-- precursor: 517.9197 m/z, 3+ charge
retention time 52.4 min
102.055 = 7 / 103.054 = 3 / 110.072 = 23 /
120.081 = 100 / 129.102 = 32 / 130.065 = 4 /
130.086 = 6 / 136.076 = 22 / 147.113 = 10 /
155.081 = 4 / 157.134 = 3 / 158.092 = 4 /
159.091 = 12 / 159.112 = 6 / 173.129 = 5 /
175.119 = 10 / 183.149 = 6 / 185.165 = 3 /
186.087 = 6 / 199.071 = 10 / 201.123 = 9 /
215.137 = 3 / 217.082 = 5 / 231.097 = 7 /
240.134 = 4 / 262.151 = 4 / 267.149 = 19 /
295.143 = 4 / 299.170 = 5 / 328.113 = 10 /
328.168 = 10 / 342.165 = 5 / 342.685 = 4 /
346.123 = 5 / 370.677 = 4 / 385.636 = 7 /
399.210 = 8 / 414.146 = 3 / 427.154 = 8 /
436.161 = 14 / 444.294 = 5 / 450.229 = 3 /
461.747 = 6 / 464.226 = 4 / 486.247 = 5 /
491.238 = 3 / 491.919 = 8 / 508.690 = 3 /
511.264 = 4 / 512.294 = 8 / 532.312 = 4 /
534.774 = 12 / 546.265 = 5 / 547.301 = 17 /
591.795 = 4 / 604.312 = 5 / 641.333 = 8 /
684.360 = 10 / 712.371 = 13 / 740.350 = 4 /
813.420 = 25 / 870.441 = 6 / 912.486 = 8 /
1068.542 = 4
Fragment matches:
175.12,y1 +R
262.15,y2 +S
399.21,y3 +H
512.29,y4 +I
641.33,y5 +E
712.37,y6 +A
813.42,y7 +T
912.49,y8 +V
295.14,b2 +FF
158.09,y1-NH3
267.15,a2
328.11,int. DTE-H2O
346.12,int. DTE
102.06,imm. E
110.07,imm. H
120.08,imm. F
Peptide call: FFDTEVTAEIHSR
ID confidence: 0.99
Modifications: none | Molecular formula: C69H102N18O23 | Calculated monoisotopic mass: 1550.7365 Da | Mass error: +0.5 ppm | Explained intensity: 44% | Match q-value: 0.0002 | Residues the ladder does not order: D3-E5

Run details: Biological source: Drosophila melanogaster. Digest: trypsin. The mass spectrometer used was Q Exactive, with HCD as the fragmentation method.